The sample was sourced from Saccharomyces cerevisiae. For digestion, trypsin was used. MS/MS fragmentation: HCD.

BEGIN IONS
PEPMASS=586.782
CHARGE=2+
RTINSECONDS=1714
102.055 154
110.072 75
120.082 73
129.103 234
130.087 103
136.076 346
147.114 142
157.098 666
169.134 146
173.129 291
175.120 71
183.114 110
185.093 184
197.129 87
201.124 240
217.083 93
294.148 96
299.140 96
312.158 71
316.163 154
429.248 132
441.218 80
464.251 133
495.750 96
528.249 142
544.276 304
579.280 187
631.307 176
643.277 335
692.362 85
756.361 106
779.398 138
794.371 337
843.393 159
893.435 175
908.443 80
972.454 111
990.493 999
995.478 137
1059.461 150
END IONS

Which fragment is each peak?
immonium E	102.055
immonium F	120.082
y1-18	129.103
y1-17	130.087
y1	147.114
a2	173.129
b2-18	183.114
b2	201.124
y2	294.148
b3-18	312.158
y3	441.218
y4-64	464.251
y4	528.249
y5-64	579.280
y5	643.277
y6-64	692.362
y6	756.361
y7-64	779.398
y7	843.393
y8-64	908.443
y9	1059.461

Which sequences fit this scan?
LSESLN[+0.9840]SFM[+15.9949]K
Confidence: very high, 99%

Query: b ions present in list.
b2.

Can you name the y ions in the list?
y1, y2, y3, y4, y5, y6, y7 and y9.

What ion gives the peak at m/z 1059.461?
m/z 1059.461 is identified as y9, representing the last 9 residues (SESLNSFMK), charge 1+.